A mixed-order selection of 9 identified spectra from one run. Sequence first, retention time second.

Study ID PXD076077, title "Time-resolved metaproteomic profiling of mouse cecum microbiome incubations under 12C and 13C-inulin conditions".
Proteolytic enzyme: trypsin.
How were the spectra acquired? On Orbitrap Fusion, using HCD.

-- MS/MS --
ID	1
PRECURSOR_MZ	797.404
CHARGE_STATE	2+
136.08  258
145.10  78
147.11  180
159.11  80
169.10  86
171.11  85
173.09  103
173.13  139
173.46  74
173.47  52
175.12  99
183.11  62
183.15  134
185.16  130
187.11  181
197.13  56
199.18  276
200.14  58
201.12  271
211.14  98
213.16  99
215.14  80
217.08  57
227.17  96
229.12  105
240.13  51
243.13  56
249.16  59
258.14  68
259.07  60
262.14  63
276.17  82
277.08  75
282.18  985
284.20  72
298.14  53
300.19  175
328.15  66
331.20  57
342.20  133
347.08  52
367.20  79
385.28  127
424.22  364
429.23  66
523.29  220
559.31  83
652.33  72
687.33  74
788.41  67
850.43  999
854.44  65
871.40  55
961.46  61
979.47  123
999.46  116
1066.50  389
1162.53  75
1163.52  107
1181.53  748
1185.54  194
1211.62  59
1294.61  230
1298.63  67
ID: VSLIDSEPTEVGGYK (high)
Fragment annotation:
850.43 → y8
282.18 → b3-H2O
1181.53 → y11
1066.50 → y10
424.22 → y4
199.18 → internal-LI-CO
201.12 → internal-SL
136.08 → immonium Y
1294.61 → y12
523.29 → y5
187.11 → b2
147.11 → y1
300.19 → b3
173.13 → internal-SL-CO
342.20 → internal-LID
979.47 → y9
1163.52 → y11-H2O
229.12 → internal-ID
227.17 → internal-LI
169.10 → b2-H2O
159.11 → a2
367.20 → y3
652.33 → y6
328.15 → internal-EPT
429.23 → internal-SLID
183.11 → internal-SL-H2O
961.46 → y9-H2O
217.08 → internal-SE
RT: 43.1 min

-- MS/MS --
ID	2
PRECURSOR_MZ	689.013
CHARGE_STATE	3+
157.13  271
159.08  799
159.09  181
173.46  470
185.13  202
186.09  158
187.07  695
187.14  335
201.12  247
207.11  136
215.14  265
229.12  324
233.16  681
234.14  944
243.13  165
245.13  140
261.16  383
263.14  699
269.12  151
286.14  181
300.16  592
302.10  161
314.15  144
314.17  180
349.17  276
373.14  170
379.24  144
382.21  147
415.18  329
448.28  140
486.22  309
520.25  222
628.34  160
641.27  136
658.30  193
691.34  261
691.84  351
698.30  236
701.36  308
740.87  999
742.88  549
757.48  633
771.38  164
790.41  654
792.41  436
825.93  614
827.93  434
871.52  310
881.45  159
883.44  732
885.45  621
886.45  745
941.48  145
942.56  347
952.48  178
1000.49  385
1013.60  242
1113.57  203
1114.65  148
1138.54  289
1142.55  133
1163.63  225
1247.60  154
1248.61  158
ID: DALDAVVSRPPFVSFDDSK (high)
Fragment annotation:
740.87 → y13^2
234.14 → y2
159.08 → a2
883.44 → y16^2
187.07 → b2
790.41 → y14^2
825.93 → y15^2
300.16 → b3
792.41 → b15-H2O^2
691.84 → y12^2 iso1
415.18 → b4
486.22 → b5
1138.54 → y10
349.17 → y3
691.34 → y12^2
698.30 → y6
286.14 → internal-DAV
771.38 → b8
RT: 67.4 min

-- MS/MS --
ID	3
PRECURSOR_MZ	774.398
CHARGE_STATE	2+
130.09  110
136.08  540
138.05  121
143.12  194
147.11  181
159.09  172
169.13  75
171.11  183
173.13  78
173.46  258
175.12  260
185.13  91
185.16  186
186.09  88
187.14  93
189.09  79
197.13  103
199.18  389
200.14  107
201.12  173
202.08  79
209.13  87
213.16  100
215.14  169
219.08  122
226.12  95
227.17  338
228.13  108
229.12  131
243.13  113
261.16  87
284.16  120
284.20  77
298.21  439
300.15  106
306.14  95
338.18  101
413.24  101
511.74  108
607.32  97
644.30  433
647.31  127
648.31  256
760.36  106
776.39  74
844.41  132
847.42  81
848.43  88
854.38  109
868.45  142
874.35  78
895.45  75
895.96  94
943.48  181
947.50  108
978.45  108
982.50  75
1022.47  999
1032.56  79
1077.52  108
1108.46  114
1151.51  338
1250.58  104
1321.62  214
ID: IIAVEPASC[Carbamidomethyl]PSFTR (high)
Fragment annotation:
1022.47 → y9
298.21 → b3
199.18 → a2
1151.51 → y10
227.17 → b2
175.12 → y1
1321.62 → y12
854.38 → y7
511.74 → y9^2
300.15 → internal-AVE
1250.58 → y11
413.24 → internal-IAVE
607.32 → y5
284.20 → internal-IAV
RT: 40.4 min

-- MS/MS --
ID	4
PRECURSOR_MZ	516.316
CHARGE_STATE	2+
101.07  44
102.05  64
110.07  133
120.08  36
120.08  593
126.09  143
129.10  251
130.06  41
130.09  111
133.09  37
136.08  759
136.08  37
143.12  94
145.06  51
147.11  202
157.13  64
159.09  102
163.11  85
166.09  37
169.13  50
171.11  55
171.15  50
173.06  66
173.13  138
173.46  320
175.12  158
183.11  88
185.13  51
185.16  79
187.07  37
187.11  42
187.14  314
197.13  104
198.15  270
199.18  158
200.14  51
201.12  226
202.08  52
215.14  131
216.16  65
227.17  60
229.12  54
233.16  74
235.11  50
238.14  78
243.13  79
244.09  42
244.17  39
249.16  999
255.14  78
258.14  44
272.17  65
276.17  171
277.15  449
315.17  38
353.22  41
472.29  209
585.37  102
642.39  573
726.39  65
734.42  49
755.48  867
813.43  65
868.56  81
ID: YLLGLSLPR (high)
Fragment annotation:
249.16 → a2
755.48 → y7
136.08 → immonium Y
642.39 → y6
277.15 → b2
201.12 → internal-LS
472.29 → y4
175.12 → y1
199.18 → internal-LL-CO
173.13 → internal-LS-CO
585.37 → y5
143.12 → internal-LG-CO
183.11 → internal-LS-H2O
868.56 → y8
255.14 → y2-NH3
272.17 → y2
227.17 → internal-LL
171.11 → internal-LG
258.14 → internal-GLS
RT: 61.8 min

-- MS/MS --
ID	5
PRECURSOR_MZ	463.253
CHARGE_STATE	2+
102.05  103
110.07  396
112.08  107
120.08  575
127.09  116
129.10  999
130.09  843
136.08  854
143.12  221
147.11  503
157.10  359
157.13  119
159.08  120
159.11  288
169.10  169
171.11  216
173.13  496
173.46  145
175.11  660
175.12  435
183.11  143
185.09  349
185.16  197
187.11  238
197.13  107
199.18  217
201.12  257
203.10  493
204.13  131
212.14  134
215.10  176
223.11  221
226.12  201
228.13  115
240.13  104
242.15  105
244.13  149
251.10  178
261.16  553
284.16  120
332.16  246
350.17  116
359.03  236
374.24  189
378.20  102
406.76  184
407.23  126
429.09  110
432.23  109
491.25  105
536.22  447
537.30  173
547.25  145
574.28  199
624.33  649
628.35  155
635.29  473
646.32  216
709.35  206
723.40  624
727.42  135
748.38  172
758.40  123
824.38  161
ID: TTVSYINK (high)
Fragment annotation:
129.10 → y1-H2O
136.08 → immonium Y
130.09 → y1-NH3
175.11 → a2
624.33 → y5
723.40 → y6
261.16 → y2
147.11 → y1
203.10 → b2
185.09 → b2-H2O
332.16 → internal-VSY-H2O
374.24 → y3
537.30 → y4
244.13 → y2-NH3
284.16 → b3-H2O
350.17 → internal-VSY
RT: 13.2 min

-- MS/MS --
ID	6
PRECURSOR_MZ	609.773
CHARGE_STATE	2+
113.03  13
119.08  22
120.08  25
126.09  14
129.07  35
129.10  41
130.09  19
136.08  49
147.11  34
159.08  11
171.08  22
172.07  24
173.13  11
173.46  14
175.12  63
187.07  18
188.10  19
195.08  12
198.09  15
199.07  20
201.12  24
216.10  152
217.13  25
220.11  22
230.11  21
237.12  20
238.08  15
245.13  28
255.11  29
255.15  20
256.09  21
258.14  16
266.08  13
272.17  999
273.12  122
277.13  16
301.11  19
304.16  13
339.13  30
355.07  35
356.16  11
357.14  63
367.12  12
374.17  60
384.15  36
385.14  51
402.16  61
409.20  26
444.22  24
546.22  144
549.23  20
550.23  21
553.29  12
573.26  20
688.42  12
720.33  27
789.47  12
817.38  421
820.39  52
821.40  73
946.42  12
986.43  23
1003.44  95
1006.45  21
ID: TNGEPFEGDPR (high)
Fragment annotation:
272.17 → y2
817.38 → y7
216.10 → b2
546.22 → internal-PFEGD
273.12 → b3
1003.44 → y9
175.12 → y1
402.16 → b4
374.17 → a4
385.14 → b4-NH3
384.15 → b4-H2O
255.11 → b3-H2O
245.13 → internal-PF
720.33 → y6
409.20 → y7^2
120.08 → immonium F
217.13 → internal-PF-CO
172.07 → internal-NG
444.22 → y4
986.43 → y9-NH3
256.09 → b3-NH3
199.07 → b2-NH3
255.15 → y2-NH3
573.26 → y5
188.10 → a2
301.11 → internal-NGE
187.07 → internal-GE
198.09 → b2-H2O
946.42 → y8
159.08 → internal-GE-CO
RT: 16.1 min

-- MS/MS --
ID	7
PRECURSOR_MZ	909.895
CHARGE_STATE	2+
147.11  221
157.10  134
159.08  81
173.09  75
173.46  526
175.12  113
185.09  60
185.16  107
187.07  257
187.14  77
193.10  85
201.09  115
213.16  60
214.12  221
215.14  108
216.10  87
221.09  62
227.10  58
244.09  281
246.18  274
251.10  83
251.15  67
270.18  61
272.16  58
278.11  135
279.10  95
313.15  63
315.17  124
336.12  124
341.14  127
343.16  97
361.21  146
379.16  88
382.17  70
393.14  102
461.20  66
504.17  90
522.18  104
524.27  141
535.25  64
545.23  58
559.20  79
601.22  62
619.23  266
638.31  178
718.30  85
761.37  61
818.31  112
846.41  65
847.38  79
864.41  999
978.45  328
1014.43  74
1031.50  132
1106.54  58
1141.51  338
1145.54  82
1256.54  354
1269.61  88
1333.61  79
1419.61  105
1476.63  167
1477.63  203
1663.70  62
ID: GVGEGYDYNPENYDVK (high)
Fragment annotation:
864.41 → y7
1256.54 → y10
1141.51 → y9
978.45 → y8
244.09 → internal-EN
246.18 → y2
619.23 → internal-PENYD
187.07 → internal-GE
214.12 → b3
147.11 → y1
1477.63 → y12 iso1
638.31 → y5
1476.63 → y12
361.21 → y3
524.27 → y4
278.11 → internal-YN
157.10 → b2
341.14 → internal-NPE
315.17 → a4
336.12 → internal-GYD
1419.61 → y11
522.18 → internal-ENYD
393.14 → internal-DYN
343.16 → b4
279.10 → internal-YD
216.10 → internal-EN-CO
193.10 → internal-GY-CO
718.30 → internal-PENYDV
251.10 → internal-YD-CO
159.08 → internal-GE-CO
847.38 → y7-NH3
382.17 → b5-H2O
221.09 → internal-GY
545.23 → b6-H2O
227.10 → internal-PE
RT: 39.9 min

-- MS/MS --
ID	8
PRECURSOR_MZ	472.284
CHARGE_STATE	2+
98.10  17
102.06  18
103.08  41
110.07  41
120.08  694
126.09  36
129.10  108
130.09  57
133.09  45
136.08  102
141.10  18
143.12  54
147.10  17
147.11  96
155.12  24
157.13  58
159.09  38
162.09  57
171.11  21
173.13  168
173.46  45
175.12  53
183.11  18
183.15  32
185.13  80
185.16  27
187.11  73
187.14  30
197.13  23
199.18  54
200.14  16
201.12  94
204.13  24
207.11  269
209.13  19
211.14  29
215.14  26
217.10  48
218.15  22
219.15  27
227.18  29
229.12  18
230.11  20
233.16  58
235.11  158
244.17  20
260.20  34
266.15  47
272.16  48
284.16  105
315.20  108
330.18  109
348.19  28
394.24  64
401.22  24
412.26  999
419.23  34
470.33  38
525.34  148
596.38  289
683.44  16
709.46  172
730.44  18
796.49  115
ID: FSIALPPAK (high)
Fragment annotation:
412.26 → y4
120.08 → immonium F
596.38 → y6
207.11 → a2
709.46 → y7
235.11 → b2
525.34 → y5
796.49 → y8
330.18 → b3-H2O
315.20 → y3
129.10 → y1-H2O
147.11 → y1
201.12 → y2-NH3
185.13 → internal-IA
394.24 → y4-H2O
157.13 → internal-IA-CO
130.09 → y1-NH3
272.16 → internal-SIA
217.10 → b2-H2O
266.15 → internal-PPA
419.23 → b4
183.15 → internal-LP-CO
211.14 → internal-LP
348.19 → b3
401.22 → b4-H2O
218.15 → y2
200.14 → y2-H2O
RT: 43.9 min

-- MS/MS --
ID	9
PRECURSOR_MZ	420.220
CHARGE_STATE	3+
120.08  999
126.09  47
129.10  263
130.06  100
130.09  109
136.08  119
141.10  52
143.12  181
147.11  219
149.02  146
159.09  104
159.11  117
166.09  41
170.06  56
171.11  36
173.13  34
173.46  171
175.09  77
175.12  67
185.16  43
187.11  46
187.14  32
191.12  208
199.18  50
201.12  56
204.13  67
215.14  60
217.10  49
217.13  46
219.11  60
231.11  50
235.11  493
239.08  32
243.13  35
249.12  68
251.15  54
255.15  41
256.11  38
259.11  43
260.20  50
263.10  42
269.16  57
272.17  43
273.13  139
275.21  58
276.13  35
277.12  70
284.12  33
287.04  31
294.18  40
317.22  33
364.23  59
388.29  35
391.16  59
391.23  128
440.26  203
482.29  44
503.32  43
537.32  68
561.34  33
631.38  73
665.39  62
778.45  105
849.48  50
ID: DFFAFQDIKK (high)
Fragment annotation:
120.08 → immonium F
235.11 → a2
129.10 → y1-H2O
147.11 → y1
130.09 → y1-NH3
778.45 → y6
631.38 → y5
391.16 → internal-FQD
275.21 → y2
849.48 → y7
503.32 → y4
263.10 → b2
388.29 → y3
RT: 50.2 min